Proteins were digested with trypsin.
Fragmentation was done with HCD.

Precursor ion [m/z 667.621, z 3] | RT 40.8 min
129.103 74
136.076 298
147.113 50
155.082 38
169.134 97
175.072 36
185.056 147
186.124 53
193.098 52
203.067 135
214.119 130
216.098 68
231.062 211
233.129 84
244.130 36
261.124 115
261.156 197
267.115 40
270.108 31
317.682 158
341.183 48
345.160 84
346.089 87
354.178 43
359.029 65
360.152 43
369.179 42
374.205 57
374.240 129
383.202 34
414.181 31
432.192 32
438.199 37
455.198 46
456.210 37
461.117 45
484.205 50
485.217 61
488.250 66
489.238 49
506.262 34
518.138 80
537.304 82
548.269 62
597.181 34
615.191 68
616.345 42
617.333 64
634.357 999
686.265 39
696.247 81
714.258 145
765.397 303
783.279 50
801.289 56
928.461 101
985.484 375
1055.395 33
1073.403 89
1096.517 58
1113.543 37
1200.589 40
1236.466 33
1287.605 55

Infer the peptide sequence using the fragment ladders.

The precursor at m/z 667.621 with charge 3+ has a neutral mass of 1999.841 Da.

y ladder, starting at 19.018 for water plus a proton, read from the C-terminus:
y1 147.113: +128.095 = K
y2 261.156: +114.043 = N
y3 374.240: +113.084 = L/I
y4 537.304: +163.064 = Y
y5 634.357: +97.053 = P
y6 765.397: +131.040 = M
y7 928.461: +163.064 = Y
y8 985.484: +57.023 = G
y9 1113.543: +128.059 = Q
y11 1287.605: +174.062 = possibly S + S
Remaining mass between the last y ion and MH+: 713.24 = a gap, left open

For the b series, read from the N-terminus and start from a proton (1.007):
b2 231.062: +230.055 = possibly D + D
b3 346.089: +115.027 = D
b4 461.117: +115.028 = D
b5 518.138: +57.021 = G
b6 615.191: +97.053 = P
b7 714.258: +99.067 = V
b8 801.289: +87.031 = S
b(n) 1073.403: +272.114 = a gap, left open
b(n) 1236.466: +163.063 = Y

Between the cleavages of b 801.289 and y 1113.543, by the precursor mass: 87.02 = S

Sequence with mass gaps: [230.055]DDGPVSSQGYMPYLNK. L is written for L/I.

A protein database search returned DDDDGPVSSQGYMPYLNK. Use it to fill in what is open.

230.055: DD, 230.054 by calculation
Peptide mass: 1999.847 Da (calculated).

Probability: 0.99
Peak labels:
- 634.36: y(5)
- 985.48: y(8)
- 765.40: y(6)
- 136.08: immonium Y
- 231.06: b(2)
- 261.16: y(2)
- 317.68: y(5)^2
- 714.26: b(7)
- 203.07: a(2)
- 374.24: y(3)
- 261.12: internal-PY
- 928.46: y(7)
- 1073.40: b(11)
- 346.09: b(3)
- 233.13: internal-PY-CO
- 537.30: y(4)
- 696.25: b(7)-H2O
- 518.14: b(5)
- 129.10: y(1)-H2O
- 216.10: internal-SQ
- 615.19: b(6)
- 488.25: internal-PYLN
- 617.33: y(5)-NH3
- 1096.52: y(9)-NH3
- 374.21: internal-PYL
- 801.29: b(8)
- 1287.61: y(11)
- 783.28: b(8)-H2O
- 147.11: y(1)
- 341.18: internal-GPVS
- 461.12: b(4)
- 360.15: internal-SSQG
- 369.18: internal-DGPV
- 686.27: a(7)
- 155.08: internal-GP
- 1113.54: y(9)
- 244.13: y(2)-NH3
- 175.07: internal-SS
- 597.18: b(6)-H2O
- 383.20: y(6)^2
- 1236.47: b(12)
- 1055.40: b(11)-H2O
- 270.11: internal-DGP